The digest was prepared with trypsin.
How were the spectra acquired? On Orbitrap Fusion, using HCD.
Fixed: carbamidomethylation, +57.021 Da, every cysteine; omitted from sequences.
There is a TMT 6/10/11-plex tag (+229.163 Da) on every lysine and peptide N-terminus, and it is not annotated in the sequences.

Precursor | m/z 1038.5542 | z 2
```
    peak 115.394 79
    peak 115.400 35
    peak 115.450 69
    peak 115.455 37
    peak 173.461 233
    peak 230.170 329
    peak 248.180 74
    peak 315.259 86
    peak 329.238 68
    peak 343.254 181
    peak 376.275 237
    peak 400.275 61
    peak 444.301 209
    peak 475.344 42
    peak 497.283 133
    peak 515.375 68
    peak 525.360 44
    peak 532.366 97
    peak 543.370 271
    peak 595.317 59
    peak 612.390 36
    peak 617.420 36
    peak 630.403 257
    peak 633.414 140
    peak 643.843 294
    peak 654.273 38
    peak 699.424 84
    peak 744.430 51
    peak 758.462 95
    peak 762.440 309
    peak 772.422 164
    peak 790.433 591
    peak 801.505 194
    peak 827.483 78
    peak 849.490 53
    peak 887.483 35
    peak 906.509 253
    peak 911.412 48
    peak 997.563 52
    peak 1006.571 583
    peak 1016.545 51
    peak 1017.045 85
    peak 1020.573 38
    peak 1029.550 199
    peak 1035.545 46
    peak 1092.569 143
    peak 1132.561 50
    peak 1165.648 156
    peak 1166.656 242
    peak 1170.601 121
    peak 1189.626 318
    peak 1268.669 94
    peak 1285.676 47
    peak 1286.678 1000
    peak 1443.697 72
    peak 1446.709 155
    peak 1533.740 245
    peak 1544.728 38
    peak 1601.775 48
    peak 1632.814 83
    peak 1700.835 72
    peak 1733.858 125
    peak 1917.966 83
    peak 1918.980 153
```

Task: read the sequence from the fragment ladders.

Since the precursor at m/z 1038.5542 has charge 2+, its neutral mass is 2075.094 Da.

The y ions, taken from the C-terminus, build up from water plus a proton (19.018):
y1 376.275: +357.257 = K(+229.16)
y2 475.344: +99.069 = V
y3 532.366: +57.022 = G
y4 633.414: +101.048 = T
y6 849.490: +216.076 = a gap, perhaps D + T, or E + S
y7 906.509: +57.019 = G
y8 1035.545: +129.036 = E
y9 1092.569: +57.024 = G
y10 1189.626: +97.057 = P
y11 1286.678: +97.052 = P
y12 1446.709: +160.031 = C(+57.02)
y13 1533.740: +87.031 = S
y14 1632.814: +99.074 = V
y15 1733.858: +101.044 = T
Remaining mass between the last y ion and MH+: 342.24 = L/I with the terminal +229.16

b series (read from the N-terminus; start 1.007, a proton):
b1 343.254: +342.247 = L/I with the terminal +229.16
b2 444.301: +101.047 = T
b3 543.370: +99.069 = V
b4 630.403: +87.033 = S
b5 790.433: +160.030 = C(+57.02)
b6 887.483: +97.050 = P
b 1170.601: +283.118 = a gap, perhaps P + W
b 1443.697: +273.096 = a gap, perhaps C(+57.02) + L/I, or S + W
b 1601.775: +158.078 = a gap, perhaps A + S, or G + T
b 1700.835: +99.060 = V
From the last b ion up to MH+ less water: 357.26 = K(+229.16)

Combined: LTVSCPPGEG[gap 216.076]TGVK. These steps give only the mass of each gap. Any L could be I.

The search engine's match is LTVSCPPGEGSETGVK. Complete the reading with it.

216.076 = SE (calculated 216.075)
The whole peptide comes to 2075.097 Da, against 2075.094 measured.

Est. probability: 99%
Ion assignments:
m/z 230.170: tag ion
m/z 315.259: a1
m/z 343.254: b1
m/z 376.275: y1
m/z 444.301: b2
m/z 475.344: y2
m/z 515.375: a3
m/z 525.360: b3-H2O
m/z 532.366: y3
m/z 543.370: b3
m/z 595.317: y10^2+
m/z 612.390: b4-H2O
m/z 630.403: b4
m/z 633.414: y4
m/z 643.843: y11^2+
m/z 762.440: a5
m/z 772.422: b5-H2O
m/z 790.433: b5
m/z 849.490: y6
m/z 887.483: b6
m/z 906.509: y7
m/z 1029.550: parent-H2O^2+
m/z 1035.545: y8
m/z 1092.569: y9
m/z 1170.601: b9
m/z 1189.626: y10
m/z 1268.669: y11-H2O
m/z 1286.678: y11
m/z 1443.697: b12
m/z 1446.709: y12
m/z 1533.740: y13
m/z 1601.775: b14
m/z 1632.814: y14
m/z 1700.835: b15
m/z 1733.858: y15